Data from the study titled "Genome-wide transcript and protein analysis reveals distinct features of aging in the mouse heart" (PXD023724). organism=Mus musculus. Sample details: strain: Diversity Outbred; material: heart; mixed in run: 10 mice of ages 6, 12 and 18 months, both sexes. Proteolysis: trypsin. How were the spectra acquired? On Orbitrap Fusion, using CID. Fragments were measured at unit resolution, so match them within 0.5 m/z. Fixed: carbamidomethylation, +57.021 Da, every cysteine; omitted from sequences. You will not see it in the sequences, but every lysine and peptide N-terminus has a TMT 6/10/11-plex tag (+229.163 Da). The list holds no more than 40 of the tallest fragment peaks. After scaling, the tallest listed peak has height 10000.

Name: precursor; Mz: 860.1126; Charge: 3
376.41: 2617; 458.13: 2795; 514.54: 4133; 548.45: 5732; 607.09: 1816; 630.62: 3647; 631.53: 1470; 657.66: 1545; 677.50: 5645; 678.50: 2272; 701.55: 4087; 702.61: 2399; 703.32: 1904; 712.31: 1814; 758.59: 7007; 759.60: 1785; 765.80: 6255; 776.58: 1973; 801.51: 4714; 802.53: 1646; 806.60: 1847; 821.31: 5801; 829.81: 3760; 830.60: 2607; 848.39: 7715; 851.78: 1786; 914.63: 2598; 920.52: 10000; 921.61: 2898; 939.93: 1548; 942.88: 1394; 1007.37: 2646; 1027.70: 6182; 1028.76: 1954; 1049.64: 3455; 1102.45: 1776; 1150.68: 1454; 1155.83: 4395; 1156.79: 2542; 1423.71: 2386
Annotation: 376.41 (y1) | 548.45 (y3) | 677.50 (y4) | 806.60 (y5) | 920.52 (y7) | 1049.64 (y8) | 1150.68 (y9) | 1423.71 (y12) | 712.31 (y12 2+) | 776.58 (y13 2+) | 939.93 (y17 2+) | 630.62 (b4) | 701.55 (b5) | 758.59 (b6) | 914.63 (b8) | 458.13 (b8 2+) | 1027.70 (b9) | 514.54 (b9 2+) | 1155.83 (b10) | 607.09 (b11 2+) | 657.66 (b12 2+) | 765.80 (b14 2+) | 829.81 (b15 2+) | 1102.45 (b21 2+) | 821.31 (b15-H2O 2+) | 942.88 (b18-H2O 2+) | 1007.37 (b19-H2O 2+) | 631.53 (b4 isotope) | 678.50 (y4 isotope) | 702.61 (b5 isotope) | 759.60 (b6 isotope) | 921.61 (y7 isotope) | 1028.76 (b9 isotope) | 1156.79 (b10 isotope)
Call: VTTVAGVGIQGTDTEGGEEGDK - firm
Chemical formula: C102[13C]8H182N26[15N]2O42; Calculated monoisotopic mass: 2577.3176 Da; Error: -0.6 ppm; Matched intensity: 85%; Bonds covered: 15 of 21; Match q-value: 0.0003; From protein: NHL repeat-containing protein 2 (Nhlrc2, Q8BZW8); Protein positions: 311-332; Neutral mass: 2577.316 Da